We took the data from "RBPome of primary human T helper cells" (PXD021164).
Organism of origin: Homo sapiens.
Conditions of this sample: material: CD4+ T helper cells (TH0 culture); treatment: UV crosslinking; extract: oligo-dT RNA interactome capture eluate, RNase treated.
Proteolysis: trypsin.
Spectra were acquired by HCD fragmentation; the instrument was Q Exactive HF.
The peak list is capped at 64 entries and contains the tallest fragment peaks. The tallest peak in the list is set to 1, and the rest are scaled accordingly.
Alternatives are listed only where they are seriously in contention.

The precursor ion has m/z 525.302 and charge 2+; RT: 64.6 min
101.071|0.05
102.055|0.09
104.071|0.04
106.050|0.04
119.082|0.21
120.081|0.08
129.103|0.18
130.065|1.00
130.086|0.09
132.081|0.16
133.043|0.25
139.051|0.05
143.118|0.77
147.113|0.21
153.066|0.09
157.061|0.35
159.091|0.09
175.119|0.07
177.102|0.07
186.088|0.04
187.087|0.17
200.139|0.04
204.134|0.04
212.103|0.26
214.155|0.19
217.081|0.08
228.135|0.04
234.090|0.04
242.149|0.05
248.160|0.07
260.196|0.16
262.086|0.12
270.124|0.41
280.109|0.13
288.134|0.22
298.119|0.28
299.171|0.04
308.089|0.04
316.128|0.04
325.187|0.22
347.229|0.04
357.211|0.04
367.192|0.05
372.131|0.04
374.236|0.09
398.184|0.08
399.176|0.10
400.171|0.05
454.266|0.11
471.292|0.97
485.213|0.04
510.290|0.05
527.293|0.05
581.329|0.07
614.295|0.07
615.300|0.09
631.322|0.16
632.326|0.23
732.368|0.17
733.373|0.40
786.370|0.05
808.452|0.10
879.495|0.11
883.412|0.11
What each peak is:
- 147.113: y1 +K
- 248.160: y2 +T
- 347.229: y3 +V
- 510.290: y4 +Y
- 581.329: y5 +A
- 808.452: y7 +NL
- 879.495: y8 +A
- 242.149: b2 +(cam)-IA
- 129.103: y1-18
- 130.086: y1-17
- 143.118: a1
- 214.155: a2
Proposed peptide: (cam)-IANLAYVTK, moderate
Neutral mass: 1048.589 Da